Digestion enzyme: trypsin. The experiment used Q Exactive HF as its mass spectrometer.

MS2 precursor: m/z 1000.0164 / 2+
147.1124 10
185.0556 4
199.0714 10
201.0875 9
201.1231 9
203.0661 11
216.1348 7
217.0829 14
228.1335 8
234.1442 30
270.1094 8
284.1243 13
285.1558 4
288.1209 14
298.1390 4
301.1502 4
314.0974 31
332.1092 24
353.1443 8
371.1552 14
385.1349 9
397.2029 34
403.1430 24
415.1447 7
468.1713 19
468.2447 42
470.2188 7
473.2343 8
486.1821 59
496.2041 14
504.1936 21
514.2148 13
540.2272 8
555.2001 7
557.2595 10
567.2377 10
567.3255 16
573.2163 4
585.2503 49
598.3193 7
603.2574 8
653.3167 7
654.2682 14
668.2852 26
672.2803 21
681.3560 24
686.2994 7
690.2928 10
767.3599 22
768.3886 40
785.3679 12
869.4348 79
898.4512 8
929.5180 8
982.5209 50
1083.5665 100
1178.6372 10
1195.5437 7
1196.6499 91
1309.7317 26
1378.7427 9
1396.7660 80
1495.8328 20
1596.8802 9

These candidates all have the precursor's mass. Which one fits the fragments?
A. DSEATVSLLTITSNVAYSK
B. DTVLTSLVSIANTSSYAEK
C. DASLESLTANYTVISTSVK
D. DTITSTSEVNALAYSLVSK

DSEATVSLLTITSNVAYSK, choice A. Tally of matched b and y ions: 20 for A, 3 for B, 3 for C and 3 for D.

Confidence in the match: 99%
Assigned peaks:
y_1+: 147.11
b_2-H2O+: 185.06
internal SE-H2O: 199.07
internal EA: 201.09
internal TV: 201.12
b_2+: 203.07
y_2-H2O+: 216.13
internal SE: 217.08
y_2+: 234.14
internal SEA-H2O: 270.11
internal NVA: 285.16
internal SEA: 288.12
internal SNV: 301.15
b_3-H2O+: 314.10
b_3+: 332.11
b_4-H2O+: 385.13
y_3+: 397.20
b_4+: 403.14
y_4+: 468.24
b_5-H2O+: 486.18
b_5+: 504.19
b_6-H2O+: 585.25
b_6+: 603.26
b_7-H2O+: 672.28
y_6+: 681.36
b_7+: 690.29
y_7+: 768.39
b_8-H2O+: 785.37
y_8+: 869.43
b_9-H2O+: 898.45
y_9+: 982.52
y_10+: 1083.57
y_11-H2O+: 1178.64
y_11+: 1196.65
y_12+: 1309.73
y_13-H2O+: 1378.74
y_13+: 1396.77
y_14+: 1495.83
y_15+: 1596.88